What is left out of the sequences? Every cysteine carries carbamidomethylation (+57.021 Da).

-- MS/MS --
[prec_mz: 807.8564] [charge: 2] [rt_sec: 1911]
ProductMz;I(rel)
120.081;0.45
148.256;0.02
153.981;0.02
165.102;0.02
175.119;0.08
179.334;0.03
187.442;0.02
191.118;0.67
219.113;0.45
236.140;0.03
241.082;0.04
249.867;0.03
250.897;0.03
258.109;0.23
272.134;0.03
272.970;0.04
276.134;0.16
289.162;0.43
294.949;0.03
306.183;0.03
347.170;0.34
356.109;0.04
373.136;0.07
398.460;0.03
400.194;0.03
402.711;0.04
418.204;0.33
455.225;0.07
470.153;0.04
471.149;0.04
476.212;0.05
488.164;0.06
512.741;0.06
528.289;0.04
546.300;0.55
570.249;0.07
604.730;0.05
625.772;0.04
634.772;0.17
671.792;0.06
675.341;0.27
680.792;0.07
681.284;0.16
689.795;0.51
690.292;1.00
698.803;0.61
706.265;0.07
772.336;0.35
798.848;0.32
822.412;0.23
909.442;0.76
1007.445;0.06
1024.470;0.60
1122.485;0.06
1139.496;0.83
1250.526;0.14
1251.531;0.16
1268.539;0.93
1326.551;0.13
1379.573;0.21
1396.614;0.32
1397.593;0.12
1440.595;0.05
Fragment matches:
175.12  y1 +R
289.16  y2 +N
418.20  y3 +E
546.30  y4 +K
675.34  y5 +E
822.41  y6 +F
909.44  y7 +S
455.23  y7++
1024.47  y8 +D
512.74  y8++
1139.50  y9 +D
570.25  y9++
1268.54  y10 +E
634.77  y10++
698.80  y11++ +Q
772.34  y12++ +F
219.11  b2 +AF
347.17  b3 +Q
476.21  b4 +E
706.27  b6 +DD
1326.55  b11
1440.60  b12 +N
272.13  y2-NH3
400.19  y3-H2O
528.29  y4-H2O
1007.45  y8-NH3
1250.53  y10-H2O
625.77  y10-H2O++
1379.57  y11-NH3
689.80  y11-H2O++
690.29  y11-NH3++
191.12  a2
798.85  parent-H2O++
258.11  QE internal
276.13  FQ internal
373.14  QED internal
488.16  QEDD internal
120.08  immonium F
1251.53  y10-H2O isotope
Proposed peptide: AFQEDDSFEKENR
Probability correct: 0.99
PTMs: none
Molecular formula: C68H99N19O27
Monoisotopic mass: 1613.6958 Da
Mass error: +1.5 ppm

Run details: Species of origin: Homo sapiens. Fragmented using HCD.